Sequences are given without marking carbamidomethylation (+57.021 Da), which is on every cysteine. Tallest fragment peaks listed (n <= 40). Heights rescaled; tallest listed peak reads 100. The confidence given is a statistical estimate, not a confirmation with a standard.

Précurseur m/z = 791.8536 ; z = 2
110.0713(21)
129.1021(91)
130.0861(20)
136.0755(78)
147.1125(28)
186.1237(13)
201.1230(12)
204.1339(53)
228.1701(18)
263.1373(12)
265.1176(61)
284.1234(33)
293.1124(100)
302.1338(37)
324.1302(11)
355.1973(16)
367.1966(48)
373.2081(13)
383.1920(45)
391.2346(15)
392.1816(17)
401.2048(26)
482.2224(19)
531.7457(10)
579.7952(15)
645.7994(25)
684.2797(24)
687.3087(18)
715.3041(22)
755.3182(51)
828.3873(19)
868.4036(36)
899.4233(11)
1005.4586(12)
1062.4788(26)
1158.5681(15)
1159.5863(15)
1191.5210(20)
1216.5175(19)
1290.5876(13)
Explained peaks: y1 +K (147.11), y2 +G (204.13), y3 +Y (367.20), y4 +D (482.22), y6 +SD (684.28), y7 +A (755.32), y8 +L (868.40), y9 +H (1005.46), y10 +G (1062.48), y10++ (531.75), y11 +E (1191.52), y12 +V (1290.59), y12++ (645.80), b2 +YE (293.11), b3 +V (392.18), b6 +EGH (715.30), b7 +L (828.39), b8 +A (899.42), b11 +SDD (1216.52), y1-H2O (129.10), y1-NH3 (130.09), y2-H2O (186.12), a2 (265.12), a6 (687.31), internal EGH (324.13), imm. H (110.07), imm. Y (136.08)
Match: YEVEGHLASDDYGK
Confidence in the match: very strong, 99%
Mods: none
Chemical formula: C69H99N17O26
Monoisotopic mass: 1581.6947 Da
Species: Homo sapiens
Residues the ladder does not order: Y1-E2, S9-D10

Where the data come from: Material from Homo sapiens was analysed. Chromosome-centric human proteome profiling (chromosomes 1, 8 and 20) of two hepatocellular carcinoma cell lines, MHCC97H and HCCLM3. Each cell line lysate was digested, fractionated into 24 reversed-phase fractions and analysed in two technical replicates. Conditions of this sample: run type: fraction series; strain: MHCC97H; material: cells; health: hepatocellular carcinoma; method: Q Exactive, data-dependent LC-MS/MS. Dissociation method: HCD.